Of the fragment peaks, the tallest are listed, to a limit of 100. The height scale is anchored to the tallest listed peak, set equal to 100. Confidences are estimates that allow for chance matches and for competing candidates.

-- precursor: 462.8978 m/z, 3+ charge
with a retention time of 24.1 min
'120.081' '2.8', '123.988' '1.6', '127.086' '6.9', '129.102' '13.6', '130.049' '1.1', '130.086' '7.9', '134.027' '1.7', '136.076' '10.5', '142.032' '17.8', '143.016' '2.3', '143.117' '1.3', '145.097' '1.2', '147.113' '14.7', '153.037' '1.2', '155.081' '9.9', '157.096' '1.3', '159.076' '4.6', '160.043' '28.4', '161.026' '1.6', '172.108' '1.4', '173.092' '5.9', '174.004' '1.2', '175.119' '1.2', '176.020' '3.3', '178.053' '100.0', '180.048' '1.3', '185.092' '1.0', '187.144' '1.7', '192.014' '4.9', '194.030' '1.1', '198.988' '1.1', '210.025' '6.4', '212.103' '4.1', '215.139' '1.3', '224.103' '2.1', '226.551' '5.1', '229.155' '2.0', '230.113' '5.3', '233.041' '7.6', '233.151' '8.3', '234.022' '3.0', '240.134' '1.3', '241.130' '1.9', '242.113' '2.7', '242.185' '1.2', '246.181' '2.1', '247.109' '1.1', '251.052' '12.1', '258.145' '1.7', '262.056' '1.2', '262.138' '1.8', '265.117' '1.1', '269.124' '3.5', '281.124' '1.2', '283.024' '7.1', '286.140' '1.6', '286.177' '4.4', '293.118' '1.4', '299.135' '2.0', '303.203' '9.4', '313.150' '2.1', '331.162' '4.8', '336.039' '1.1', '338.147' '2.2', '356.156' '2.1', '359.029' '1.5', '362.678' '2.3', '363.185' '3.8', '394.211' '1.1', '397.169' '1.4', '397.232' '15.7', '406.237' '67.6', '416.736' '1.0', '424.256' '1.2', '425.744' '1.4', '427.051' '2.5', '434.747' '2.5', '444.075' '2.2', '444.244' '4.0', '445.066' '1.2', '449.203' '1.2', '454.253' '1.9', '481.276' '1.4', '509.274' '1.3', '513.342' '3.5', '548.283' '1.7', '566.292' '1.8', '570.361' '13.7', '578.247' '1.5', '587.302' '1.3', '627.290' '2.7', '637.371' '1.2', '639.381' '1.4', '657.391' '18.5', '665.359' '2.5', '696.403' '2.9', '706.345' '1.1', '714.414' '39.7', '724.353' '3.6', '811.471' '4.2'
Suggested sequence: LKEYEPYTSEK [good]
Error: +0.1 ppm
Explained intensity: 12%
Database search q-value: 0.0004
Protein: Rad50/SbcC-type AAA domain-containing protein (Ferpe_1483, H9UDF9)
Protein positions: 242-252
Protein's organism: Fervidobacterium pennivorans
Precursor neutral mass: 1385.672 Da
Order taken from the database: L1-K2, E3-E5, Y7-T8, S9-E10
Explained peaks:
129.102,y1-H2O
130.086,y1-NH3
136.076,immonium Y
147.113,y1
173.092,y3-H2O^2
224.103,y4-NH3^2
242.185,b2
258.145,y2-H2O
362.678,y6^2
363.185,y3
627.290,y5
706.345,y6-H2O
724.353,y6

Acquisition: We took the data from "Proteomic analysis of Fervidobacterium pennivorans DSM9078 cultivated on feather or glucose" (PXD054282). The sample was obtained from Fervidobacterium pennivorans DSM 9078. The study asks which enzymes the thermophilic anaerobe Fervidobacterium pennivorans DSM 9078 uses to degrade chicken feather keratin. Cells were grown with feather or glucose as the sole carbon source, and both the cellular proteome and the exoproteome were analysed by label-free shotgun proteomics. Sample conditions: strain: DSM 9078; genome: CP003260. The proteins underwent trypsin digestion. Spectra were acquired on Orbitrap Exploris 480.